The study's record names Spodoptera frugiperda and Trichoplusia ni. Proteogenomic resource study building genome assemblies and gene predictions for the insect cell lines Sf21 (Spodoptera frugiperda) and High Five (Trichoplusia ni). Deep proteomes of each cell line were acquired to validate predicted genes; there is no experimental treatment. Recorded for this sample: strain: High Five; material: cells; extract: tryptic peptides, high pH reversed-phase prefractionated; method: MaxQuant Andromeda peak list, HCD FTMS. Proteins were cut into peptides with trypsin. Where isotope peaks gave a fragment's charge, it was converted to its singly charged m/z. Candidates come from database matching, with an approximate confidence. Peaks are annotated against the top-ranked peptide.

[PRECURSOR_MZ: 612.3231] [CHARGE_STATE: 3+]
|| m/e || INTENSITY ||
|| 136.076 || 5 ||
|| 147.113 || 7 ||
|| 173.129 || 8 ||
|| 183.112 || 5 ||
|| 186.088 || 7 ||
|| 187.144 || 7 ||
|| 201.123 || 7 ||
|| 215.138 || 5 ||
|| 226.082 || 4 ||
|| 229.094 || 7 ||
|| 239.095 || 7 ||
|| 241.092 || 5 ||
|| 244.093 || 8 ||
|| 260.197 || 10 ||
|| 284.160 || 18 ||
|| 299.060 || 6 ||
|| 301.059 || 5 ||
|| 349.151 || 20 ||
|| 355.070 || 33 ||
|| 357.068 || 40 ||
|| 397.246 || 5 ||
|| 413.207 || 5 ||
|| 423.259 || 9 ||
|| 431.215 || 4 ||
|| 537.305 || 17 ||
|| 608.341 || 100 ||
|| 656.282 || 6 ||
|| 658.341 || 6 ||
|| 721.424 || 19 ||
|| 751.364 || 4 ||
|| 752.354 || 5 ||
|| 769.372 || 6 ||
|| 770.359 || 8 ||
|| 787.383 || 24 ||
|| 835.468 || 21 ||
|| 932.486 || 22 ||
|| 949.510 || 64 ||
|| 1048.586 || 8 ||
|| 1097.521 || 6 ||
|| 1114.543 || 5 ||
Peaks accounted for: 147.113 (y1 +K); 260.197 (y2 +I); 423.259 (y3 +Y); 537.305 (y4 +N); 608.341 (y5 +A); 721.424 (y6 +I); 835.468 (y7 +N); 949.510 (y8 +N); 1048.586 (y9 +V); 201.123 (b2 +LS); 658.341 (b6); 787.383 (b7 +E); 1114.543 (b10 +VNN); 932.486 (y8-17); 183.112 (b2-18); 284.160 (b3-18); 397.246 (b4-18); 769.372 (b7-18); 770.359 (b7-17); 1097.521 (b10-17); 173.129 (a2); 186.088 (internal-AN); 187.144 (internal-TL-28); 215.138 (internal-TL); 226.082 (internal-EN-18); 229.094 (internal-NN); 244.093 (internal-EN); 349.151 (internal-ANY); 431.215 (internal-STLE); 136.076 (imm(Y))
Leading candidate: LSTLENEVNNIANYIK
Estimated probability: 0.99
Mods: none
Molecular formula: C80H131N21O28
Explained intensity: 79%
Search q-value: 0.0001
Protein match: Alanine--tRNA ligase (LOC113501557, A0A7E5WDQ2)
Location: 767-782
Taxon: Trichoplusia ni
Stretches of unproven order: L1-S2, T3-N6